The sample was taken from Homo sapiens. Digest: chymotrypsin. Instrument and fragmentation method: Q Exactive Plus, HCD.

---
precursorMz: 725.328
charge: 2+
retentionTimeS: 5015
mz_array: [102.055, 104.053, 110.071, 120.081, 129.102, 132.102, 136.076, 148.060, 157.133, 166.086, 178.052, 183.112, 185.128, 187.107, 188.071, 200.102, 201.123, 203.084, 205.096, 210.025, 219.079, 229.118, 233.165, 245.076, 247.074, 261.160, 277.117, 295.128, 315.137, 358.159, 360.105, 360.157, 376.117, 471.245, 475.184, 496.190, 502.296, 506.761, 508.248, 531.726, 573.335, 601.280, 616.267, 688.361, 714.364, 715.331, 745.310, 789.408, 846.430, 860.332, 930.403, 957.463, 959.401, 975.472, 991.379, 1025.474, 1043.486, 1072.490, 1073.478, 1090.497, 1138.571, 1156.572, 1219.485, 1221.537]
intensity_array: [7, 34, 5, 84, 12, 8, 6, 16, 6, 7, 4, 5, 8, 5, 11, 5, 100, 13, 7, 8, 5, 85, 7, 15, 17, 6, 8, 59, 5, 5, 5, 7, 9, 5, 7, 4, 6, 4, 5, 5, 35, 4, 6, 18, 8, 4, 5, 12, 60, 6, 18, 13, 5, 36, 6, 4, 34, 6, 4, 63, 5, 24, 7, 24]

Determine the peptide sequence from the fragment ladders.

The precursor ion at m/z 725.328 carries charge 2+, so its neutral mass is 1448.641 Da.

The y series is read from the C-terminus and starts from water plus a proton (19.018):
y1 132.102: +113.084 = L/I
y(n) 502.296: +370.194 = an unresolved gap
y(n) 573.335: +71.039 = A
y(n) 688.361: +115.026 = D
y(n) 789.408: +101.047 = T
y(n) 846.430: +57.022 = G
y(n) 975.472: +129.042 = E
y(n) 1090.497: +115.025 = D
y(n) 1221.537: +131.040 = M
Going from the last y ion to the whole peptide (MH+): 228.11 = a gap that may be D + L/I, or E + V, or M + P (this step gives no order)

b ions read from the N-terminal end; the starting point is a proton (1.007):
b2 229.118: +228.111 = a gap that may be D + L/I, or E + V, or M + P (this step gives no order)
b3 360.157: +131.039 = M
b4 475.184: +115.027 = D
b(n) 1219.485: +744.301 = an unresolved gap
Taking water and the last b ion from MH+ leaves 212.15 = a gap that may be L/I + V (this step gives no order)

Joining the ladders at b 1219.485 and y 502.296: 271.12 = a gap that may be D + R (this step gives no order)
Joining the ladders at b 1219.485 and y 132.102: 99.07 = V

That gives [228.111]MDEGTDA[271.12]VL; these steps do not settle the rest. Read L as L or I.

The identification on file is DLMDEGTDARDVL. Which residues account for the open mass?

228.111: DL, 228.111 by calculation
271.12: RD, 271.128 by calculation
The peptide's calculated mass is 1448.645 Da.

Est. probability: 99%
Fragment annotation: a2 at 201.123 | b2 at 229.118 | y10 at 1090.497 | y8 at 846.430 | y9 at 975.472 | y5 at 573.335 | immonium M at 104.053 | y11 at 1221.537 | y6 at 688.361 | internal-MD at 247.074 | internal-DE at 245.076 | y9-H2O at 957.463 | y7 at 789.408 | internal-MDE at 376.117 | y1 at 132.102 | b11 at 1219.485 | b3 at 360.157 | b4 at 475.184 | immonium E at 102.055 | y10-H2O at 1072.490 | y4 at 502.296 | internal-MD-CO at 219.079 | y10-NH3 at 1073.478